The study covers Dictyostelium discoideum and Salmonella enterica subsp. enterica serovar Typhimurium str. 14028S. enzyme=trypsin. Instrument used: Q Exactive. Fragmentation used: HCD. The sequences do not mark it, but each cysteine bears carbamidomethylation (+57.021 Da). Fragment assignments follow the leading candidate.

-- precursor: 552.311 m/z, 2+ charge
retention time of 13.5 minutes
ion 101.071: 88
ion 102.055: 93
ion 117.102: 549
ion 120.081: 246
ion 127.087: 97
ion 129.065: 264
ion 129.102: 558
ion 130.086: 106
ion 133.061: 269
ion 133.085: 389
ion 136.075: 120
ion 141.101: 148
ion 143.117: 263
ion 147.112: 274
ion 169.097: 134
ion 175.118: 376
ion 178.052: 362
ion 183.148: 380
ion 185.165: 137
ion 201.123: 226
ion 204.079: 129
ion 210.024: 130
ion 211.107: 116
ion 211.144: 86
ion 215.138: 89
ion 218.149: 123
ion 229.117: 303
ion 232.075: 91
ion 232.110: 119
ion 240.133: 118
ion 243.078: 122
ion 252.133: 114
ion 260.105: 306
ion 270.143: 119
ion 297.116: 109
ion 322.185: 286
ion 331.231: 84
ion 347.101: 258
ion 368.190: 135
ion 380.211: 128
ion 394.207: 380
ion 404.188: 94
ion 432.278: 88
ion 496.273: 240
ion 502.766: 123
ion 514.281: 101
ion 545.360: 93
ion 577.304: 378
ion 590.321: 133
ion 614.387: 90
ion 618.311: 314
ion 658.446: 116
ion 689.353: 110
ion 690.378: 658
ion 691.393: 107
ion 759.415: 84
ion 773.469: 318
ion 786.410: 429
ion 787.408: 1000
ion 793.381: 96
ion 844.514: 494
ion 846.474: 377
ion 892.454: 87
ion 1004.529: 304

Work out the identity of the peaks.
{"y1-H2O": 129.10, "y8": 844.51, "y7": 773.47, "b2": 260.11, "y9": 1004.53, "y1": 147.11, "y2-NH3": 201.12, "y2": 218.15, "y9(2+)": 502.77, "a2": 232.11, "y6": 658.45, "y1-NH3": 130.09, "y5": 545.36, "y4": 432.28, "y3": 331.23}

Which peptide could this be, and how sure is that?
VCADIITLAK (confident, 99%)